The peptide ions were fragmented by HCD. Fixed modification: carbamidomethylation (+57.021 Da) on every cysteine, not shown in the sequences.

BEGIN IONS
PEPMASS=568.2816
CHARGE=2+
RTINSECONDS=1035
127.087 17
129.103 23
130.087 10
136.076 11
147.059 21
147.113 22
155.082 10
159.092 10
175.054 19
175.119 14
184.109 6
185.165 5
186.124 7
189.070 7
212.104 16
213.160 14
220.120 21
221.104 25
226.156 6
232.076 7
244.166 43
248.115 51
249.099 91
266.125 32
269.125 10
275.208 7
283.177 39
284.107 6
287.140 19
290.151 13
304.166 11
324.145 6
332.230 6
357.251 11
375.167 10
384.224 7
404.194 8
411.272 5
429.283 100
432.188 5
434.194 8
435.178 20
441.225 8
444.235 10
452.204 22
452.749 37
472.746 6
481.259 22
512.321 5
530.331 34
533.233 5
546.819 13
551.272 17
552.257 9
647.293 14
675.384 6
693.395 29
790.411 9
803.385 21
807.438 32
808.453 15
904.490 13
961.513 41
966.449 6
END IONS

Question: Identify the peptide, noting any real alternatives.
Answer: [Carbamyl]-MGPNYTPGKK
Conf.: confident
Other candidates: none found

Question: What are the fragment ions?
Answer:
* 129.103 = y1-H2O
* 130.087 = y1-NH3
* 136.076 = imm Y
* 147.059 = a1
* 147.113 = y1
* 175.054 = b1
* 232.076 = b2
* 269.125 = internal GPN
* 275.208 = y2
* 283.177 = internal PGK
* 332.230 = y3
* 375.167 = internal PNY
* 384.224 = internal TPGK
* 411.272 = y4-H2O
* 429.283 = y4
* 432.188 = internal GPNY
* 444.235 = y8-NH3^2
* 452.749 = y8^2
* 472.746 = y9-NH3^2
* 481.259 = y9^2
* 512.321 = y5-H2O
* 530.331 = y5
* 675.384 = y6-H2O
* 693.395 = y6
* 790.411 = y7-NH3
* 807.438 = y7
* 904.490 = y8
* 961.513 = y9

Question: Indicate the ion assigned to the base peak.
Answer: That's y4 at m/z 429.283, in other words the last 4 residues (PGKK), charge 1+.